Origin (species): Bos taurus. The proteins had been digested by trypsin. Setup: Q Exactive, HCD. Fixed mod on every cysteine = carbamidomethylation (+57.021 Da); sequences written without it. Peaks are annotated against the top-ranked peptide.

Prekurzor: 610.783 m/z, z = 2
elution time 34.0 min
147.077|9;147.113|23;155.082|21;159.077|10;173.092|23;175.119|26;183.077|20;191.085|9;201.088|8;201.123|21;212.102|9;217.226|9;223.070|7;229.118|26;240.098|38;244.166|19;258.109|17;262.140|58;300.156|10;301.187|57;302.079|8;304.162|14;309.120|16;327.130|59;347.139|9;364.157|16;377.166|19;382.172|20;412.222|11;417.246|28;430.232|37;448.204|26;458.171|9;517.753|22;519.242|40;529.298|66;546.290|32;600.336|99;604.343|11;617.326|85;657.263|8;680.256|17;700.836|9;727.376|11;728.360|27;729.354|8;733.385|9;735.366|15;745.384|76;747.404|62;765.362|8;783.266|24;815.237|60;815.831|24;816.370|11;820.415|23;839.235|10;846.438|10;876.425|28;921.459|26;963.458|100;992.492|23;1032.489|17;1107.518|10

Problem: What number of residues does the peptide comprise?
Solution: 10 residues in total.

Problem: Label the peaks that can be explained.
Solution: 175.12 = y1, 240.10 = b2-H2O, 258.11 = b2, 304.16 = y2, 327.13 = b3-H2O, 347.14 = internal QSM, 417.25 = y3, 458.17 = b4-H2O, 546.29 = y4, 617.33 = y5, 657.26 = b6-H2O, 727.38 = y6-H2O, 728.36 = y6-NH3, 745.38 = y6, 876.43 = y7, 963.46 = y8

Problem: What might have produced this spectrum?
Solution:
1. EQSMQAELER [99%]
Looks chimeric with: IDATSESALASR, charge 2, m/z 610.81; its peaks: 229.12 = b2, 300.16 = b3, 604.34 = y6, 733.39 = y7, 820.42 = y8, 921.46 = y9